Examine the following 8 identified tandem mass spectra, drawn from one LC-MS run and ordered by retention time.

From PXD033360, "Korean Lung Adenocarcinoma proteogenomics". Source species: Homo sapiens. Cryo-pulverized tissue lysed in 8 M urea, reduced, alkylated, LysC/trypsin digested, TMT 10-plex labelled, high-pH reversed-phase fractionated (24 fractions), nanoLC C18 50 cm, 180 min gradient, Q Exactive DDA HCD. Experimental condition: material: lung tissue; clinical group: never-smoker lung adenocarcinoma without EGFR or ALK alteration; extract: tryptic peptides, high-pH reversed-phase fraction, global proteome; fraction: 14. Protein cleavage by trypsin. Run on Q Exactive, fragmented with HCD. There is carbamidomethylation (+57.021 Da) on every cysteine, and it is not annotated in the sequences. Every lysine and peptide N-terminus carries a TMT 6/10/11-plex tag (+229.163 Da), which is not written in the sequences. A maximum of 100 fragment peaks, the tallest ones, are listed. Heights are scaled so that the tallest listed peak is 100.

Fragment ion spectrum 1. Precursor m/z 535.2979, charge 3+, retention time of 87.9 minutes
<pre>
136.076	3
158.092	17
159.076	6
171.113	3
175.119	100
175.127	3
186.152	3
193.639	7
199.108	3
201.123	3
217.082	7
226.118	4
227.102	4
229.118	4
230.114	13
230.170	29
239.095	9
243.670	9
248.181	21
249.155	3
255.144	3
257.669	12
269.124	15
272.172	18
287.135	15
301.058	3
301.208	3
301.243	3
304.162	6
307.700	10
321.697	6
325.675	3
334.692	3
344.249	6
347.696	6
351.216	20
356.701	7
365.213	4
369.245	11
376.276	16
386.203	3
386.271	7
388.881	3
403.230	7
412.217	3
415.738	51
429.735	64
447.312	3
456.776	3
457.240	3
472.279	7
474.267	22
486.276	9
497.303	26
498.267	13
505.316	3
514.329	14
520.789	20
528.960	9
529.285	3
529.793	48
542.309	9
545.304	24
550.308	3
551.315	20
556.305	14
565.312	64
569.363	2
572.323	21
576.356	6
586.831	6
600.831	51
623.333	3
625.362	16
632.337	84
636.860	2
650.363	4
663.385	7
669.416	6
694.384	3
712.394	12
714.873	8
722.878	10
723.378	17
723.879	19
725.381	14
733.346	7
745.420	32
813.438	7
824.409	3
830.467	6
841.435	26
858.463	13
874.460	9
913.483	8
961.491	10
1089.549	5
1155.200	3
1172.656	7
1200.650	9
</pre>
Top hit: RQQSEISAAVER with an M+1 precursor, probability 99%
Assigned peaks: {"y1-NH3": 158.092, "internal-SA": 159.076, "internal-AV": 171.113, "y1": 175.119, "b1++": 193.639, "internal-IS": 201.123, "internal-SE": 217.082, "internal-VE": 229.118, "internal-SAA": 230.114, "whole tag": 230.170, "b2-NH3++": 249.155, "b2++": 257.669, "y2-NH3": 287.135, "y2": 304.162, "b3++": 321.697, "b4-NH3++": 356.701, "b4++": 365.213, "y3-NH3": 386.203, "b1": 386.271, "y3": 403.230, "b5++": 429.735, "y4-NH3": 457.240, "y4": 474.267, "b6++": 486.276, "b2-NH3": 497.303, "b2": 514.329, "b7-H2O++": 520.789, "precursor-H2O+++": 528.960, "precursor-NH3+++": 529.285, "b7++": 529.793, "y5": 545.304, "b8-H2O++": 556.305, "b8++": 565.312, "b9++": 600.831, "b3-NH3": 625.362, "y6": 632.337, "b10++": 650.363, "b4-NH3": 712.394, "y7": 745.420, "a5": 830.467, "b5-NH3": 841.435, "b5": 858.463, "y8": 874.460, "y9": 961.491, "y10": 1089.549, "a9": 1172.656, "b9": 1200.650}

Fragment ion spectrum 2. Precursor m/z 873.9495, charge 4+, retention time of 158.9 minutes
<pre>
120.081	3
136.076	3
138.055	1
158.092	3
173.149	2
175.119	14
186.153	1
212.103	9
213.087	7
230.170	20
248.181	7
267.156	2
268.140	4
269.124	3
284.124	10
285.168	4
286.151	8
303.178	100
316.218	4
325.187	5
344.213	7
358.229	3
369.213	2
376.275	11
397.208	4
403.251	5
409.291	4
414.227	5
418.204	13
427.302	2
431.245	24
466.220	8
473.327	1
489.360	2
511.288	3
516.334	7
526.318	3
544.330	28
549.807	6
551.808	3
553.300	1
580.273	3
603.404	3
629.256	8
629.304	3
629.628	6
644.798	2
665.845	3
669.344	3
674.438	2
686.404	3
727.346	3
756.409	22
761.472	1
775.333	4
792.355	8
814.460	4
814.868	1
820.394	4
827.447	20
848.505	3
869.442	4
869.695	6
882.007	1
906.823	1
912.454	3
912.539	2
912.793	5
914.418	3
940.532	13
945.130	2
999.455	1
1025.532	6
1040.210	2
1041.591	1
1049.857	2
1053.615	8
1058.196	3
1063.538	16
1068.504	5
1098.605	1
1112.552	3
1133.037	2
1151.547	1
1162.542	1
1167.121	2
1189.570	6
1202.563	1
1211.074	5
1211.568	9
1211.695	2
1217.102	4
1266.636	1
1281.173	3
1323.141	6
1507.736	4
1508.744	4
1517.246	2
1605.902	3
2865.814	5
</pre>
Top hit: NSLPDALLPNLLDRTPNEEIDRQNDDQR with an M+2 precursor, probability 90%; else NSLPDALLPN[Deamidated]LLDRTPNEEIDRQNDDQR with an M+1 precursor, probability 5%
The extra dalton could be deamidation or an isotope peak.
Assigned peaks under the best match: {"y1-NH3": 158.092, "y1": 175.119, "internal-PN": 212.103, "internal-PD": 213.087, "whole tag": 230.170, "internal-PDA": 284.124, "y2-H2O": 285.168, "y2-NH3": 286.151, "y2": 303.178, "a1": 316.218, "internal-LPN": 325.187, "b1": 344.213, "internal-LPDA": 397.208, "a2": 403.251, "y3": 418.204, "b2": 431.245, "y7++": 466.220, "a3": 516.334, "b3-H2O": 526.318, "b3": 544.330, "internal-PNLLD": 553.300, "y9++": 580.273, "y10++": 644.798, "b5": 756.409, "y6": 775.333, "y13++": 814.868, "b6": 827.447, "y23+++": 912.454, "a7": 912.539, "y23+++ 13C": 912.793, "b7": 940.532, "y27+++": 1049.857, "b8": 1053.615, "b26+++": 1063.538, "y19-NH3++": 1162.542, "y20-NH3++": 1211.074, "y20-NH3++ 13C": 1211.568, "b13": 1605.902}

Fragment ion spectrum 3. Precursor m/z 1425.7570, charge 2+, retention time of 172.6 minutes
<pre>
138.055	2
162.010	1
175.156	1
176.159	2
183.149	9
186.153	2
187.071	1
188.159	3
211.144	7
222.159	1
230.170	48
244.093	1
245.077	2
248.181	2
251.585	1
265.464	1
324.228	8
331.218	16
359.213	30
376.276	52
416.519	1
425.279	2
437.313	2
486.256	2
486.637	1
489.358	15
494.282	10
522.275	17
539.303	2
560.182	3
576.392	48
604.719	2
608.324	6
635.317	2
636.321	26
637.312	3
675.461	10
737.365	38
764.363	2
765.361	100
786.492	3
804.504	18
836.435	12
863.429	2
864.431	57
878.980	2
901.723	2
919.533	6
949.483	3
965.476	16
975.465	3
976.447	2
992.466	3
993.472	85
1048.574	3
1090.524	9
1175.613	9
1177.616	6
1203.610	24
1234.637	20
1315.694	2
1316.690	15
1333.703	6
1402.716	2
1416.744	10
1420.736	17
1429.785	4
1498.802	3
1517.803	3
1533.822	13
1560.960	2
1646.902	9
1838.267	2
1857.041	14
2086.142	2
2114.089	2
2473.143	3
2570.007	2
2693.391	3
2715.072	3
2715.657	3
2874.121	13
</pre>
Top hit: EYNEVEPIILSVGEEDEVSIK with an M+1 precursor, probability 99%
Assigned peaks: {"internal-PI-CO": 183.149, "internal-GE": 187.071, "internal-PI": 211.144, "whole tag": 230.170, "internal-NE": 244.093, "internal-ED": 245.077, "internal-PII": 324.228, "a1": 331.218, "b1": 359.213, "y1": 376.276, "internal-PIIL": 437.313, "y2": 489.358, "a2": 494.282, "b2": 522.275, "y3": 576.392, "a3": 608.324, "b3": 636.321, "y4": 675.461, "a4": 737.365, "b4": 765.361, "y5-H2O": 786.492, "y5": 804.504, "a5": 836.435, "b5": 864.431, "y6": 919.533, "a6": 965.476, "b6-H2O": 975.465, "b6-NH3": 976.447, "b6": 993.472, "y7": 1048.574, "b7": 1090.524, "a8": 1175.613, "y8": 1177.616, "b8": 1203.610, "y9": 1234.637, "y10-H2O": 1315.694, "b9": 1316.690, "y10": 1333.703, "y11-H2O": 1402.716, "precursor-NH3++": 1416.744, "y11": 1420.736, "b10": 1429.785, "b11-H2O": 1498.802, "y12": 1533.822, "y13": 1646.902, "y15": 1857.041}

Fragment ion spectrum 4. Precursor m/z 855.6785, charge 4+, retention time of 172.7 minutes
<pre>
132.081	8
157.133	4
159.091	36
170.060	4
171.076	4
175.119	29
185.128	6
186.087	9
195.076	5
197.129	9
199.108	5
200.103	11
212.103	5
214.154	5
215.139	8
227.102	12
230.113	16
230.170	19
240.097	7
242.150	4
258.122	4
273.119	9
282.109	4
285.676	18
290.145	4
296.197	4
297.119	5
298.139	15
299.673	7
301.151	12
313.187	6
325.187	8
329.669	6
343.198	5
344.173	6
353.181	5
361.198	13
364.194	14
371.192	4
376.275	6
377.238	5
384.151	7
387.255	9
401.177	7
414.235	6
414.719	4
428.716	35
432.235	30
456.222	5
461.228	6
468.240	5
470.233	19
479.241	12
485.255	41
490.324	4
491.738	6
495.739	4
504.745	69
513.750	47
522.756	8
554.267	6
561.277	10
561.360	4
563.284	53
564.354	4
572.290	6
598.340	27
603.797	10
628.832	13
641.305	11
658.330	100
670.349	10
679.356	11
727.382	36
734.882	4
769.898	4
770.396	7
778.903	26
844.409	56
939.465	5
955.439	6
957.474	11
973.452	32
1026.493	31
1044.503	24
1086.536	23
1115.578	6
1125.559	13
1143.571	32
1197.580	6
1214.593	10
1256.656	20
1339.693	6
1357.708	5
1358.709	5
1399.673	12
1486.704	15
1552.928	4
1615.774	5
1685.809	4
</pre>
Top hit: GM[Oxidation]DLEETSVLTQALAQSGQQLEWPEAWR with an M+1 precursor, probability 90%
Assigned peaks: {"imm(W)": 159.091, "y1": 175.119, "whole tag": 230.170, "internal-QSG": 273.119, "internal-PEA": 298.139, "internal-TQA": 301.151, "internal-QAL": 313.187, "internal-LTQ-H2O": 325.187, "y5++": 329.669, "internal-LTQ": 343.198, "y2-NH3": 344.173, "internal-QLE-H2O": 353.181, "y2": 361.198, "internal-QLE": 371.192, "internal-QSGQ": 401.177, "internal-LTQA": 414.235, "y3": 432.235, "b3-CH4SO": 485.255, "y4": 561.277, "b4-CH4SO": 598.340, "y5-NH3": 641.305, "y5": 658.330, "b5-CH4SO": 727.382, "y6": 844.409, "y7-H2O": 955.439, "b7-CH4SO": 957.474, "y7": 973.452, "b8-CH4SO": 1044.503, "y8": 1086.536, "b9-CH4SO": 1143.571, "y9": 1214.593, "b10-CH4SO": 1256.656, "b11-CH4SO": 1357.708, "b11-CH4SO 13C": 1358.709, "y11": 1399.673, "y12": 1486.704, "y14": 1685.809}

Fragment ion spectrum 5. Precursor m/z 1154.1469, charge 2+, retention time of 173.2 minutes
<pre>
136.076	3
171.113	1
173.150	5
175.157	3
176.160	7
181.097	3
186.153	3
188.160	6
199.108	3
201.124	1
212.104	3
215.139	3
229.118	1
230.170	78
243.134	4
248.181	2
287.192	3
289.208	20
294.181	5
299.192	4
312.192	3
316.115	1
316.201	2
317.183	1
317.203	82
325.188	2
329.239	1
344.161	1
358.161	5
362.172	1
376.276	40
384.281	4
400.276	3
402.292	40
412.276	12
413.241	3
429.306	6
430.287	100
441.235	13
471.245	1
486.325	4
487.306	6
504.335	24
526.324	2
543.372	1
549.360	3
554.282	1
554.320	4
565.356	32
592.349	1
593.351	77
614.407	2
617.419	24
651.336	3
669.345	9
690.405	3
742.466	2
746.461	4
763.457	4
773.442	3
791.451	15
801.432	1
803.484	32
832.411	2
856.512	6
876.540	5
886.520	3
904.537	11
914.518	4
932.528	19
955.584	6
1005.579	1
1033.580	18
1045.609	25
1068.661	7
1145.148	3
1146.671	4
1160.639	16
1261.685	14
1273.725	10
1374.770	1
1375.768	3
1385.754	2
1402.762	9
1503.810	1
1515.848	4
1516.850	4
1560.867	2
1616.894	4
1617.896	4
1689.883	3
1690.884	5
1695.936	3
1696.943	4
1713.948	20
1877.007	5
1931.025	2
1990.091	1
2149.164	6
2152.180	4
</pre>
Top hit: SIYPTLEIDIEGELQK with an M+1 precursor, probability 99%
Assigned peaks: {"imm(Y)": 136.076, "internal-PT-CO": 171.113, "internal-PT-H2O": 181.097, "internal-PT": 199.108, "internal-ID-CO": 201.124, "internal-TL": 215.139, "internal-ID": 229.118, "whole tag": 230.170, "internal-LE": 243.134, "a1": 289.208, "internal-PTL-H2O": 294.181, "internal-PTL": 312.192, "internal-EGE": 316.115, "b1": 317.203, "internal-YPT-H2O": 344.161, "internal-EID": 358.161, "internal-YPT": 362.172, "y1": 376.276, "a2": 402.292, "b2-H2O": 412.276, "b2": 430.287, "internal-PTLE": 441.235, "internal-LEID": 471.245, "y2-H2O": 486.325, "y2-NH3": 487.306, "y2": 504.335, "internal-PTLEI": 554.320, "a3": 565.356, "b3": 593.351, "y3": 617.419, "internal-PTLEID": 669.345, "b4": 690.405, "y4": 746.461, "a5": 763.457, "b5-H2O": 773.442, "b5": 791.451, "y5": 803.484, "a6": 876.540, "b6-H2O": 886.520, "b6": 904.537, "y6-H2O": 914.518, "y6": 932.528, "a7": 1005.579, "b7": 1033.580, "y7": 1045.609, "b8": 1146.671, "y8": 1160.639, "b9": 1261.685, "y9": 1273.725, "b10": 1374.770, "b10 13C": 1375.768, "y10": 1402.762, "b11": 1503.810, "y11": 1515.848, "y11 13C": 1516.850, "y12": 1616.894, "y12 13C": 1617.896, "b13": 1689.883, "b13 13C": 1690.884, "y13-H2O": 1695.936, "y13-H2O 13C": 1696.943, "y13": 1713.948, "y14": 1877.007, "b15": 1931.025, "y15": 1990.091}

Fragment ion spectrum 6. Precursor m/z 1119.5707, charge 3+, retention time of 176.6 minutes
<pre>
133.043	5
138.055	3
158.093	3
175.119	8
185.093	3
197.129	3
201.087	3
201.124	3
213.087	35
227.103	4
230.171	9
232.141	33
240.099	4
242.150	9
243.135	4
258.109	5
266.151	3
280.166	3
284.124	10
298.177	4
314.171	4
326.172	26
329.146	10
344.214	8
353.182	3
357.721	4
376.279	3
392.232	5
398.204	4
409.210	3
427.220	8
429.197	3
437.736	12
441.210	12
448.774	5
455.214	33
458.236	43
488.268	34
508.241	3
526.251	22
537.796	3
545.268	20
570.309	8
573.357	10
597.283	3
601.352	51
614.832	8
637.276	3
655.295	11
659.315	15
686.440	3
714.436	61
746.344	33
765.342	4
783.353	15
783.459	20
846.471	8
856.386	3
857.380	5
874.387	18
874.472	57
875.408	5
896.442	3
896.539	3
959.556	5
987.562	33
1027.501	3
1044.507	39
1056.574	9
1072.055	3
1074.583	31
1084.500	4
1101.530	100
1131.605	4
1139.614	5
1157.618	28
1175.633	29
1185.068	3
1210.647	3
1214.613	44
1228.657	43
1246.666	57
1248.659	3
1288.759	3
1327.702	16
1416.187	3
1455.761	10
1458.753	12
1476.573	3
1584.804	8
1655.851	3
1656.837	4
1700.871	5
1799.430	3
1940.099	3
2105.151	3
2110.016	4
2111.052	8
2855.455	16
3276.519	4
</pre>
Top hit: NGSILCLSTAPDLEAEQLLGGLQSNSPEGR with an M+1 precursor, probability 99%
Assigned peaks: {"imm(C(cam))": 133.043, "y1-NH3": 158.093, "y1": 175.119, "internal-SP": 185.093, "internal-EA": 201.087, "internal-SI": 201.124, "internal-PD": 213.087, "internal-PE": 227.103, "whole tag": 230.171, "y2": 232.141, "internal-EQ-H2O": 240.099, "internal-QL": 242.150, "internal-LE": 243.135, "internal-EQ": 258.109, "internal-APD": 284.124, "internal-LEA": 314.171, "internal-PDL": 326.172, "internal-AEQ": 329.146, "b1": 344.214, "y8-NH3++": 429.197, "y4-NH3": 441.210, "internal-PDLE": 455.214, "y4": 458.236, "b3": 488.268, "internal-PDLEA": 526.251, "y5": 545.268, "a4": 573.357, "b4": 601.352, "internal-PDLEAE": 655.295, "y6": 659.315, "a5": 686.440, "b5": 714.436, "y7": 746.344, "a6": 846.471, "y8-H2O": 856.386, "y8-NH3": 857.380, "b6": 874.472, "a7": 959.556, "b7": 987.562, "y10": 1044.507, "b8-H2O": 1056.574, "b8": 1074.583, "y11-NH3": 1084.500, "y11": 1101.530, "b9-H2O": 1157.618, "b9": 1175.633, "y12": 1214.613, "b10-H2O": 1228.657, "b10": 1246.666, "y13": 1327.702, "y14": 1455.761, "b12": 1458.753, "y15": 1584.804, "y16": 1655.851, "b14": 1700.871}

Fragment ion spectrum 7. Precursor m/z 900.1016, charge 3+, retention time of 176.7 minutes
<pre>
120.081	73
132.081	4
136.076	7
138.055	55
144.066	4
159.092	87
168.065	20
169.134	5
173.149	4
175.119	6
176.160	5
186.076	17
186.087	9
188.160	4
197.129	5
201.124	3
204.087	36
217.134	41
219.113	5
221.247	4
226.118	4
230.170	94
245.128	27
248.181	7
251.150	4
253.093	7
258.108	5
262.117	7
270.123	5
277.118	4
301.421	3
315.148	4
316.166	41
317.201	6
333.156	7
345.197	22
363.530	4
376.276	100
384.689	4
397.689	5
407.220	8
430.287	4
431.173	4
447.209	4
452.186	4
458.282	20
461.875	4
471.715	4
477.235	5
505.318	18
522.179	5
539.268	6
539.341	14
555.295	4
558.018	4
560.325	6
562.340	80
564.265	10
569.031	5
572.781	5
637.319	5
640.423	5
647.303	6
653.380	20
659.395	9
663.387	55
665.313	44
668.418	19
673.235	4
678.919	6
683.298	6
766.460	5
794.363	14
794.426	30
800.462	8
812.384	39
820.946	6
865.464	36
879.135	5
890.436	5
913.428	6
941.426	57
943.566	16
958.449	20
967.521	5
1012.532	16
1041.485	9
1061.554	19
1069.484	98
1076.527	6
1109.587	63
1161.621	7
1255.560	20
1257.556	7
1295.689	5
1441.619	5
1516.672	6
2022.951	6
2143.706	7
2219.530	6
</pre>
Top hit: SCSTFEQWFNAPFAMTGEK with an M+2 precursor, probability 98%
Assigned peaks: {"imm(F)": 120.081, "imm(W)": 159.092, "internal-NA": 186.087, "internal-PF-CO": 217.134, "internal-FA": 219.113, "whole tag": 230.170, "internal-PF": 245.128, "internal-EQ": 258.108, "internal-FN": 262.117, "internal-FE": 277.118, "internal-APF": 316.166, "b1": 317.201, "internal-FNA": 333.156, "y1": 376.276, "internal-PFAM": 447.209, "b2": 477.235, "y2": 505.318, "y8++": 555.295, "y3": 562.340, "b3": 564.265, "a4": 637.319, "b4-H2O": 647.303, "y4": 663.387, "b4": 665.313, "b5-H2O": 794.363, "y5": 794.426, "b5": 812.384, "y6": 865.464, "a6": 913.428, "b6": 941.426, "y7": 1012.532, "a7": 1041.485, "b7": 1069.484, "y8": 1109.587, "b8": 1255.560, "b10": 1516.672}

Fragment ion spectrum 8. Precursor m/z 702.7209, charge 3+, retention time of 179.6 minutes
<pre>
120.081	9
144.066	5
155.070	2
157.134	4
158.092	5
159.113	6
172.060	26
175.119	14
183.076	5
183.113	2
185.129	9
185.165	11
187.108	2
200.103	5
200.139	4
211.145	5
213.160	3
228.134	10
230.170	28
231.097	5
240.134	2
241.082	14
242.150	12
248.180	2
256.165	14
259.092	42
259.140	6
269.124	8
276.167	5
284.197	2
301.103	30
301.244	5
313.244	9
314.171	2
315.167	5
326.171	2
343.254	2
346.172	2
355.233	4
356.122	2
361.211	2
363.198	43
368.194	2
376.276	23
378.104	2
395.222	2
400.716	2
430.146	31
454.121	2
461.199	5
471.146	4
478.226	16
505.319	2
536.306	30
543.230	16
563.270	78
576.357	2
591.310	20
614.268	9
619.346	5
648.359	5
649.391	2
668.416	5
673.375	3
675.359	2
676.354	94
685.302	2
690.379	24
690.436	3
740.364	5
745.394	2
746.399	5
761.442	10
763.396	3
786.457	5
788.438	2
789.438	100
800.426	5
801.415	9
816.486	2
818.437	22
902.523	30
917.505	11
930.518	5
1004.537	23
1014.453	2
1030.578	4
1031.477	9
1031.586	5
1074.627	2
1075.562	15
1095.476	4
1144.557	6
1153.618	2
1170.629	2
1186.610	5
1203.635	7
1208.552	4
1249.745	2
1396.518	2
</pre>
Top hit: MSDILLQASVQVIDSTR with an M+1 precursor, probability 99%
Assigned peaks: {"y1-NH3": 158.092, "internal-SV-CO": 159.113, "y1": 175.119, "internal-VI-CO": 185.165, "internal-SV": 187.108, "internal-QA": 200.103, "internal-VQ-CO": 200.139, "internal-VI": 213.160, "internal-VQ": 228.134, "whole tag": 230.170, "internal-LQ": 242.150, "y2-NH3": 259.140, "y2": 276.167, "internal-SVQ": 315.167, "y3-NH3": 346.172, "internal-LLQ": 355.233, "b1": 361.211, "y3": 363.198, "y7-H2O++": 400.716, "y4-NH3": 461.199, "y4": 478.226, "b3": 563.270, "y5": 591.310, "a4": 648.359, "b4": 676.354, "y6": 690.379, "a5": 761.442, "b5": 789.438, "y7-H2O": 800.426, "y7-NH3": 801.415, "y7": 818.437, "b6": 902.523, "y8": 917.505, "y9": 1004.537, "b7": 1030.578, "b7 13C": 1031.586, "y11-NH3": 1186.610, "y11": 1203.635}